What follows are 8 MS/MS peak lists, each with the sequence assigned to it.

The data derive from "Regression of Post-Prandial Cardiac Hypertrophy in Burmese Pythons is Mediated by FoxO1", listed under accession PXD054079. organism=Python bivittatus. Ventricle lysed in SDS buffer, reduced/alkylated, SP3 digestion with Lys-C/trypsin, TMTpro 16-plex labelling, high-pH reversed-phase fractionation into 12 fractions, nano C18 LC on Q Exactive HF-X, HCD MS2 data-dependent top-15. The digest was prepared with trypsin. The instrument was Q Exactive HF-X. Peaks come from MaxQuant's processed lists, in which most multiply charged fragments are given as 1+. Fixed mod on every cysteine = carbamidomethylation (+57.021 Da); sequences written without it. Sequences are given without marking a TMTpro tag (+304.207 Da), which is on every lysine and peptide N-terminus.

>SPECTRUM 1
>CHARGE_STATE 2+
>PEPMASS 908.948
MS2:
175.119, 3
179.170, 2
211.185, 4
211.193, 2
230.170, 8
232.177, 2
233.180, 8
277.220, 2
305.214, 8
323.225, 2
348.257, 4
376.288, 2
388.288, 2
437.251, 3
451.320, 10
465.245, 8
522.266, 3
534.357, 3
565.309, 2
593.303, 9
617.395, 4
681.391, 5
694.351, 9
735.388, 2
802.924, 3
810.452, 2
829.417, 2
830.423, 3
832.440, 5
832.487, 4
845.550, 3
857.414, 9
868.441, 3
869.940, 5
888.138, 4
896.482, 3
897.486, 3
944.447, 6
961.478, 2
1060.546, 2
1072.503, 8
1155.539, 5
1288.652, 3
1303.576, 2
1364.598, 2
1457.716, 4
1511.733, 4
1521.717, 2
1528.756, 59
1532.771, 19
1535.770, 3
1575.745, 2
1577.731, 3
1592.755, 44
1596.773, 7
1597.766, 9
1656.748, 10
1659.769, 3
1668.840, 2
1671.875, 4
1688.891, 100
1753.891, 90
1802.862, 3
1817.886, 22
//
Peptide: CGATYSQM(+15.99)M(+15.99)K, probability 0.90
Molecular formula: C63[13C]14H127N15[15N]4O24S3
Theoretical neutral mass: 1815.8815 Da
Share of listed intensity explained: 17%
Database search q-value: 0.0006
Organism: Python bivittatus
Marked peaks: 305.214: cleaved tag, 437.251: a1, 451.320: y1, 465.245: b1, 522.266: b2, 534.357: y2-64, 565.309: a3, 593.303: b3, 681.391: y3-64, 694.351: b4, 829.417: a5, 857.414: b5, 896.482: y5-64, 944.447: b6, 1072.503: b7, 1155.539: b8-64, 1288.652: y9-64

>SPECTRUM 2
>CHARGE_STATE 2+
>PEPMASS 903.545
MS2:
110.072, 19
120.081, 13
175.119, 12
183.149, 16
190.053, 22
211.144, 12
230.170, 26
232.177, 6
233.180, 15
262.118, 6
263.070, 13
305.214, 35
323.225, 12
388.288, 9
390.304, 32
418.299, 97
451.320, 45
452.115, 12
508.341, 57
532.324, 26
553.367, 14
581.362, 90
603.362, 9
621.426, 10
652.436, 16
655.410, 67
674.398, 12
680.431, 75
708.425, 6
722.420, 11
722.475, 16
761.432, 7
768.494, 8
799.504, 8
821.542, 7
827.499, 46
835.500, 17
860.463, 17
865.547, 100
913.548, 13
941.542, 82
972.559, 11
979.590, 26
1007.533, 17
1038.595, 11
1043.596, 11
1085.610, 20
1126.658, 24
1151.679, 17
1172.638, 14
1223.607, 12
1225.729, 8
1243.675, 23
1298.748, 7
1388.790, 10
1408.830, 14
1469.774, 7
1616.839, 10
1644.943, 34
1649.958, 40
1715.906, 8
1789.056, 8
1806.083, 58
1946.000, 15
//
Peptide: LYVFNPIFGK, probability 0.99
Molecular formula: C77[13C]14H138N14[15N]4O19
Theoretical neutral mass: 1805.0737 Da
Share of listed intensity explained: 65%
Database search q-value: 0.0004
Organism: Python bivittatus
Marked peaks: 120.081: immonium F, 183.149: int. PI-28, 211.144: int. PI, 262.118: int. FN, 305.214: cleaved tag, 390.304: a1, 418.299: b1, 451.320: y1, 508.341: y2, 553.367: a2, 581.362: b2, 652.436: a3, 655.410: y3, 680.431: b3, 768.494: y4, 799.504: a4, 827.499: b4, 865.547: y5, 913.548: a5, 941.542: b5, 979.590: y6, 1038.595: b6, 1126.658: y7, 1151.679: b7, 1225.729: y8, 1298.748: b8, 1388.790: y9, 1806.083: parent

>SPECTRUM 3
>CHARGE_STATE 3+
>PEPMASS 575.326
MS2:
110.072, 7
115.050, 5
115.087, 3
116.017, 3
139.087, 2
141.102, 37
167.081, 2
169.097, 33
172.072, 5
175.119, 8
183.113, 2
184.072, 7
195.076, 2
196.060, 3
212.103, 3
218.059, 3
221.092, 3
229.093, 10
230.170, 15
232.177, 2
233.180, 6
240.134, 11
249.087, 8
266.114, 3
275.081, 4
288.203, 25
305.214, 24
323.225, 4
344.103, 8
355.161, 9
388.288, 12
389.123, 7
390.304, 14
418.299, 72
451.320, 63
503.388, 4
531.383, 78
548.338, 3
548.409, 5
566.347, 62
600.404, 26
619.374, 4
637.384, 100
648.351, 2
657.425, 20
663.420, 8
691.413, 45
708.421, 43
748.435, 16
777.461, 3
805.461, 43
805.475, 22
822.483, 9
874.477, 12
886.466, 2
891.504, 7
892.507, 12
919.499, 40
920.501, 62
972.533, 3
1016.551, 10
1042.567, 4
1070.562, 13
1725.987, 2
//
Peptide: LLCGGNPAADK, probability 0.99
Molecular formula: C62[13C]14H128N16[15N]4O22S
Theoretical neutral mass: 1722.9584 Da
Share of listed intensity explained: 74%
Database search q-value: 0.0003
Organism: Python bivittatus
Marked peaks: 115.050: int. GG, 141.102: int. PA-28, 169.097: int. PA, 172.072: int. GN, 212.103: int. NP, 218.059: int. CG, 229.093: int. GGN, 240.134: int. PAA, 275.081: int. CGG, 305.214: cleaved tag, 355.161: int. PAAD, 389.123: int. CGGN, 390.304: a1, 418.299: b1, 451.320: y1, 503.388: a2, 531.383: b2, 548.338: y2-18, 566.347: y2, 619.374: y3-18, 637.384: y3, 663.420: a3, 691.413: b3, 708.421: y4, 748.435: b4, 777.461: a5, 805.461: b5, 805.475: y5, 891.504: a6, 919.499: b6, 1016.551: b7, 1070.562: b8-17

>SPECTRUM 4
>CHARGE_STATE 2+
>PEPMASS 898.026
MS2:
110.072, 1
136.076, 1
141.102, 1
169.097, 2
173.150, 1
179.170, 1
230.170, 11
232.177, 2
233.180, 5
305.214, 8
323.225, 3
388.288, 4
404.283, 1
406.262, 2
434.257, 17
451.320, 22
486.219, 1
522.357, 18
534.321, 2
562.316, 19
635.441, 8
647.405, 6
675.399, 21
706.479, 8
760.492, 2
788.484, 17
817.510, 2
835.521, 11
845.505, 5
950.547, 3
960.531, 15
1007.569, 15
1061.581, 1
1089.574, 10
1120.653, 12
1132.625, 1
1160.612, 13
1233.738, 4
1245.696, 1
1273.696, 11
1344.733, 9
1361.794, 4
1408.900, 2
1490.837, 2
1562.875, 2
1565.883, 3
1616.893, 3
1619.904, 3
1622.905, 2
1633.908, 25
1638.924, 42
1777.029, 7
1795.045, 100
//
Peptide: EQILGDEALAK, probability 0.99
Molecular formula: C67[13C]14H137N15[15N]4O25
Theoretical neutral mass: 1794.0384 Da
Share of listed intensity explained: 75%
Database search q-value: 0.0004
Organism: Python bivittatus
Marked peaks: 305.214: cleaved tag, 406.262: a1, 434.257: b1, 451.320: y1, 522.357: y2, 534.321: a2, 562.316: b2, 635.441: y3, 647.405: a3, 675.399: b3, 706.479: y4, 760.492: a4, 788.484: b4, 817.510: y5-18, 835.521: y5, 845.505: b5, 950.547: y6, 960.531: b6, 1007.569: y7, 1061.581: a7, 1089.574: b7, 1120.653: y8, 1132.625: a8, 1160.612: b8, 1233.738: y9, 1245.696: a9, 1273.696: b9, 1344.733: b10, 1361.794: y10, 1795.045: parent

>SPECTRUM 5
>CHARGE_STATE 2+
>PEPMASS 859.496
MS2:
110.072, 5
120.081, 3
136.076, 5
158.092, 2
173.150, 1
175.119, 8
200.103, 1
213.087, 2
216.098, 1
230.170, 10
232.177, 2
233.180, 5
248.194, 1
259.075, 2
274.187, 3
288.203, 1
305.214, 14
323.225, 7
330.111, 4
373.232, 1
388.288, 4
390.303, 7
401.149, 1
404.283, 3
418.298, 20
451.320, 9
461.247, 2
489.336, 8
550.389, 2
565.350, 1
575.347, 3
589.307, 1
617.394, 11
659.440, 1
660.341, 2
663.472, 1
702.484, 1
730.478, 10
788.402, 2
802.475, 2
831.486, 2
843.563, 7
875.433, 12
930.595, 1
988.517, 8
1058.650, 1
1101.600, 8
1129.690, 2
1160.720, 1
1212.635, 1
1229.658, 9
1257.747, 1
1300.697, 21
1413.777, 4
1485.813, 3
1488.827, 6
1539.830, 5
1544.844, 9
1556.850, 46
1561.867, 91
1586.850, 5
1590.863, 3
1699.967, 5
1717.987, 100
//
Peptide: LAQLISQAQQSAR, probability 0.99
Molecular formula: C67[13C]7H129N21[15N]2O23
Theoretical neutral mass: 1716.9807 Da
Share of listed intensity explained: 50%
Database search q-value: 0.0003
Organism: Python bivittatus
Marked peaks: 158.092: y1-17, 175.119: y1, 305.214: cleaved tag, 390.303: a1, 418.298: b1, 461.247: y4, 489.336: b2, 589.307: y5, 617.394: b3, 660.341: y6, 702.484: a4, 730.478: b4, 788.402: y7, 843.563: b5, 875.433: y8, 930.595: b6, 988.517: y9, 1058.650: b7, 1101.600: y10, 1129.690: b8, 1212.635: y11-17, 1229.658: y11, 1257.747: b9, 1300.697: y12, 1717.987: parent

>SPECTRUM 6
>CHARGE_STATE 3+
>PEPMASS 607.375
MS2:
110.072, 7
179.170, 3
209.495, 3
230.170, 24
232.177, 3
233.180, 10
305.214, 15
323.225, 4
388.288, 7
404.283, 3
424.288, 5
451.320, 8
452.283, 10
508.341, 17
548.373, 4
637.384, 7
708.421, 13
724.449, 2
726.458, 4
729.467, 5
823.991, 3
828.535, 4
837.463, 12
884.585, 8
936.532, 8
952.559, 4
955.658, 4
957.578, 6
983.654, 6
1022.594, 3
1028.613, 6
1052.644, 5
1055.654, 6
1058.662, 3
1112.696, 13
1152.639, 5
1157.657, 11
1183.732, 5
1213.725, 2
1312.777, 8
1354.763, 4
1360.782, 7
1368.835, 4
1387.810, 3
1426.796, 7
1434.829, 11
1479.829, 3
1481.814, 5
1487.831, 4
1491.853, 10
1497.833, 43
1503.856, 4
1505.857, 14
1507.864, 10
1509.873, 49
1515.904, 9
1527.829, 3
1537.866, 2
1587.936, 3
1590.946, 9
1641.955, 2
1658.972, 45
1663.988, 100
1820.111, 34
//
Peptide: FKVEAEGK, probability 0.99
Molecular formula: C65[13C]21H141N13[15N]6O22
Theoretical neutral mass: 1819.1025 Da
Share of listed intensity explained: 27%
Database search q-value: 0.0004
Organism: Python bivittatus
Marked peaks: 305.214: cleaved tag, 424.288: a1, 451.320: y1, 452.283: b1, 508.341: y2, 637.384: y3, 708.421: y4, 837.463: y5, 884.585: b2, 936.532: y6, 955.658: a3, 983.654: b3, 1112.696: b4, 1183.732: b5, 1312.777: b6, 1368.835: y7, 1820.111: parent

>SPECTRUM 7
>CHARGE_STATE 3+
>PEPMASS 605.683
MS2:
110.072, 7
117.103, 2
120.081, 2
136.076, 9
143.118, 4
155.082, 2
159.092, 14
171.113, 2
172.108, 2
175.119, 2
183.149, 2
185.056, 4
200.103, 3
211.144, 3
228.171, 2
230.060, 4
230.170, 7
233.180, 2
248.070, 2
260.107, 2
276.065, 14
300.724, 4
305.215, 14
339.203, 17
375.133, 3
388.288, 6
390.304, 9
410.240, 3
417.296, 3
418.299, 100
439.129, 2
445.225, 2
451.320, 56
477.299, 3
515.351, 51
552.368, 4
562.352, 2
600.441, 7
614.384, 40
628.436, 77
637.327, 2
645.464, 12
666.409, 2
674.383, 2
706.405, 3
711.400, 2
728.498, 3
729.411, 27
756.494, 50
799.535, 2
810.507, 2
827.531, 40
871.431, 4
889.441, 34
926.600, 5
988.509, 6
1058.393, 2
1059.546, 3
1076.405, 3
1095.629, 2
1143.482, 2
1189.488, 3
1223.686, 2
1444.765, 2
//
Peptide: LPLQAVCDYK, probability 0.99
Molecular formula: C70[13C]14H137N15[15N]4O22S
Theoretical neutral mass: 1814.0257 Da
Share of listed intensity explained: 85%
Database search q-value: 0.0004
Organism: Python bivittatus
Marked peaks: 136.076: immonium Y, 143.118: int. AV-28, 171.113: int. AV, 172.108: int. QA-28, 183.149: int. PL-28, 200.103: int. QA, 211.144: int. PL, 248.070: int. CD-28, 260.107: int. VC, 276.065: int. CD, 305.215: cleaved tag, 339.203: int. PLQ, 375.133: int. VCD, 390.304: a1, 410.240: int. PLQA, 418.299: b1, 439.129: int. CDY, 445.225: y4^2, 451.320: y1, 515.351: b2, 600.441: a3, 614.384: y2, 628.436: b3, 711.400: y3-18, 728.498: a4, 729.411: y3, 756.494: b4, 799.535: a5, 810.507: b5-17, 827.531: b5, 871.431: y4-18, 889.441: y4, 926.600: b6, 988.509: y5, 1059.546: y6

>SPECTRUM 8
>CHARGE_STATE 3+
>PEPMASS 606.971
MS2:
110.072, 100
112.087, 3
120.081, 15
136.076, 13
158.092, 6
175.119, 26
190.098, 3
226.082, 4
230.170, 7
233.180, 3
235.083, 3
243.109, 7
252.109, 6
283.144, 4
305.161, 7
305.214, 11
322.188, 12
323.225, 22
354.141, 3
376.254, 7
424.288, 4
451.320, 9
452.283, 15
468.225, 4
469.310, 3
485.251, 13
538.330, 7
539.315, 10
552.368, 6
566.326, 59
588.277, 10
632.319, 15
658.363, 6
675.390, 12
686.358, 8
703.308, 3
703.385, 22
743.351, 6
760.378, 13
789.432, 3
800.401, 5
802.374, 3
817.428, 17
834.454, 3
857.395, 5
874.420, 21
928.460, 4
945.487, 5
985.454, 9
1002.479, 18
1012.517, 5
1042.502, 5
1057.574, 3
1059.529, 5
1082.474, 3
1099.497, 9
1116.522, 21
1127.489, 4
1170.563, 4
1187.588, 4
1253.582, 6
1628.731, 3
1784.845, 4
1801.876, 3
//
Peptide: FNHNQNQFYFR, probability 0.99
Molecular formula: C78[13C]7H116N22[15N]2O21
Theoretical neutral mass: 1817.8922 Da
Share of listed intensity explained: 79%
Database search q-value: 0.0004
Organism: Python bivittatus
Marked peaks: 110.072: immonium H, 112.087: immonium R-17, 120.081: immonium F, 136.076: immonium Y, 158.092: y1-17, 175.119: y1, 243.109: int. NQ, 252.109: int. NH, 305.161: y2-17, 305.214: cleaved tag, 322.188: y2, 424.288: a1, 452.283: b1, 468.225: y3-17, 485.251: y3, 538.330: a2, 566.326: b2, 632.319: y4, 675.390: a3, 686.358: b3-17, 703.385: b3, 743.351: y5-17, 760.378: y5, 789.432: a4, 800.401: b4-17, 817.428: b4, 857.395: y6-17, 874.420: y6, 928.460: b5-17, 945.487: b5, 985.454: y7-17, 1002.479: y7, 1042.502: b6-17, 1059.529: b6, 1099.497: y8-17, 1116.522: y8, 1170.563: b7-17, 1187.588: b7, 1253.582: y9